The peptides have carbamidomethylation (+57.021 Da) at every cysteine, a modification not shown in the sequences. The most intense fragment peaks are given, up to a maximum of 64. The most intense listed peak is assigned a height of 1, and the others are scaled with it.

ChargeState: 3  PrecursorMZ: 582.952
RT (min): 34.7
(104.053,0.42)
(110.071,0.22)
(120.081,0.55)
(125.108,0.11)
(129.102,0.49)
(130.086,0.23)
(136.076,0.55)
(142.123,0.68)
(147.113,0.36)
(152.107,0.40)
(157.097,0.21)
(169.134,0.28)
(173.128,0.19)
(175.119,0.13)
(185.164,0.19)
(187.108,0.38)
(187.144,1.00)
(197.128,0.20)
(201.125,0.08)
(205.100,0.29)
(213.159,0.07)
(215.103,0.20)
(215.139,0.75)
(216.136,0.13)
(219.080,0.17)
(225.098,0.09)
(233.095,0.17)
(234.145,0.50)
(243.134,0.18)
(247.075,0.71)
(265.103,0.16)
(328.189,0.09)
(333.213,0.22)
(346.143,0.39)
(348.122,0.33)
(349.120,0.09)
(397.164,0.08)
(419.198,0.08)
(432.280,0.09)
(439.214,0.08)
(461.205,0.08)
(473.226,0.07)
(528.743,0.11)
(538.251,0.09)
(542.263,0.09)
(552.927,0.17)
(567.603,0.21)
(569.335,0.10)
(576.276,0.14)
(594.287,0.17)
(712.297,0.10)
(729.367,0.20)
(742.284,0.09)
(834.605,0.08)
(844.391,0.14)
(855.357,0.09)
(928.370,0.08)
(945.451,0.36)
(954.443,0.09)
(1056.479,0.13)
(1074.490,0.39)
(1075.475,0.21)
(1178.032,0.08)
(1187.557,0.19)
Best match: LTMDVLETDCHVVSK, 99%
Modifications: only the fixed ones; Share of listed intensity explained: 65%; Cleavages seen: 12 of 14; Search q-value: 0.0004; Source protein: Fetuin B (fetub, A0A1S3KK24); Protein positions: 77-91; Taxon: Salmo salar; Neutral mass: 1745.834 Da; Peptide ends: one end was not made by the enzyme; Residues whose order the peaks leave open: L1-T2, M3-D4
Matched peaks:
m/z 187.14: a2
m/z 215.14: b2
m/z 247.08: int. MD
m/z 234.15: y2
m/z 129.10: y1-18
m/z 104.05: M immonium
m/z 346.14: int. MDV
m/z 1074.49: y9
m/z 187.11: int. VS
m/z 147.11: y1
m/z 945.45: y8
m/z 348.12: int. TMD
m/z 205.10: int. TM-28
m/z 130.09: y1-17
m/z 333.21: y3
m/z 110.07: H immonium
m/z 197.13: b2-18
m/z 215.10: int. DV
m/z 729.37: y6
m/z 1187.56: y10
m/z 185.16: int. VL-28
m/z 243.13: int. LE
m/z 594.29: y10^2
m/z 233.10: int. TM
m/z 219.08: int. MD-28
m/z 844.39: y7
m/z 1056.48: y9-18
m/z 216.14: y2-18
m/z 528.74: y9-18^2
m/z 569.34: y5
m/z 542.26: b5-18
m/z 432.28: y4
m/z 461.21: b4
m/z 397.16: int. CHV
m/z 473.23: y8^2
m/z 213.16: int. VL

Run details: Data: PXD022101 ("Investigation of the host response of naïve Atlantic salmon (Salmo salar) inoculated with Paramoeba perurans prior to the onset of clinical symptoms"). Origin (species): Salmo salar. Cleavage enzyme: trypsin. Acquired on Q Exactive with HCD.